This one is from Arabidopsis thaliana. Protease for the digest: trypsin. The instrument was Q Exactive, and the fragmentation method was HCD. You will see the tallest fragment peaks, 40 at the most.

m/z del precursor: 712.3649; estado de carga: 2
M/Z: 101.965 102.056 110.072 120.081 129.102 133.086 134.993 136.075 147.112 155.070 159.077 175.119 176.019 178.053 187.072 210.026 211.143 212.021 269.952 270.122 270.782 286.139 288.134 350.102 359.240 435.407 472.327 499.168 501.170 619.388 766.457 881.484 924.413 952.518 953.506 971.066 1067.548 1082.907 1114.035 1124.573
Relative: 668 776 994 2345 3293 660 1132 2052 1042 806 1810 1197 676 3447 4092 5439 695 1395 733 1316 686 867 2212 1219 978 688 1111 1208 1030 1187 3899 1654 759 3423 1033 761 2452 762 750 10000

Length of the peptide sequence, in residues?
Length: 13 residues.

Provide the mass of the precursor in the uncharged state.
By the relation M = (m/z − 1.00728) × 2, M is 1422.715 Da.

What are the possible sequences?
{"DAIGDADFFLIAR": "99%"}

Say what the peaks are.
175.12 = y1; 359.24 = y3; 472.33 = y4; 619.39 = y5; 766.46 = y6; 881.48 = y7; 952.52 = y8; 1067.55 = y9; 1124.57 = y10; 187.07 = b2; 159.08 = a2; 286.14 = internal IGD; 120.08 = imm F